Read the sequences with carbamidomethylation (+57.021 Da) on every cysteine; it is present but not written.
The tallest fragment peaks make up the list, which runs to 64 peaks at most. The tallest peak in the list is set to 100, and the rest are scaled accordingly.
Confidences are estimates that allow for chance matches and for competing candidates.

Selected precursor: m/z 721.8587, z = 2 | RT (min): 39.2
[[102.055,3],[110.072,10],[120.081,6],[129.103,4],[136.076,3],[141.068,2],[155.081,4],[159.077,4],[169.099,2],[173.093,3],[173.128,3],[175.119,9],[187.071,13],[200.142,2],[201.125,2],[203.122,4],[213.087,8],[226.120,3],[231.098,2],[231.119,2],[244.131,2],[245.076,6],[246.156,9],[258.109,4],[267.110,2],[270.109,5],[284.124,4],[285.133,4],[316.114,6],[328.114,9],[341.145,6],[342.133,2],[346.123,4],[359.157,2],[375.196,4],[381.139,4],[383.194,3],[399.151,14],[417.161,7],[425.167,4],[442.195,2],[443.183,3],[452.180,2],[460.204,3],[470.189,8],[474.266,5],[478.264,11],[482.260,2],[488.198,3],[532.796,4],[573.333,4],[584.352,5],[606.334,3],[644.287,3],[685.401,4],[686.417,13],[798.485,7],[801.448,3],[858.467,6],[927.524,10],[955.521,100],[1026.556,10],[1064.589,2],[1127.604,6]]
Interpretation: ADETAPGDLVVEAR - 99%
PTMs: none | Molecular formula: C60H99N17O24 | Theoretical neutral mass: 1441.7049 Da | Precursor error: -1.4 ppm | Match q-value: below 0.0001 | Order taken from the database: A1-D2
Peak labels:
[[102.055,3] "imm(E)",[110.072,10] "none",[120.081,6] "none",[129.103,4] "none",[136.076,3] "none",[141.068,2] "none",[155.081,4] "int(PG)",[159.077,4] "a2",[169.099,2] "int(AP)",[173.093,3] "int(TA)",[173.128,3] "none",[175.119,9] "y1",[187.071,13] "b2",[200.142,2] "none",[201.125,2] "none",[203.122,4] "none",[213.087,8] "int(ET-H2O)",[226.120,3] "int(APG)",[231.098,2] "int(ET)",[231.119,2] "none",[244.131,2] "none",[245.076,6] "int(DE)",[246.156,9] "y2",[258.109,4] "none",[267.110,2] "none",[270.109,5] "int(PGD)",[284.124,4] "none",[285.133,4] "none",[316.114,6] "b3",[328.114,9] "int(DET-H2O)",[341.145,6] "int(APGD)",[342.133,2] "none",[346.123,4] "int(DET)",[359.157,2] "none",[375.196,4] "y3",[381.139,4] "none",[383.194,3] "int(PGDL)",[399.151,14] "b4-H2O",[417.161,7] "b4",[425.167,4] "none",[442.195,2] "none",[443.183,3] "none",[452.180,2] "none",[460.204,3] "a5",[470.189,8] "b5-H2O",[474.266,5] "y4",[478.264,11] "y9++",[482.260,2] "int(PGDLV)",[488.198,3] "b5",[532.796,4] "none",[573.333,4] "y5",[584.352,5] "none",[606.334,3] "none",[644.287,3] "none",[685.401,4] "none",[686.417,13] "y6",[798.485,7] "none",[801.448,3] "y7",[858.467,6] "y8",[927.524,10] "none",[955.521,100] "y9",[1026.556,10] "y10",[1064.589,2] "none",[1127.604,6] "y11"]

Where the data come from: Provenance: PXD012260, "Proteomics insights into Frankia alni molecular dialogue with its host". Sampled organism(s): Frankia alni ACN14a. Experimental condition: strain: ACN14a. The proteins underwent trypsin digestion. Run on Q Exactive.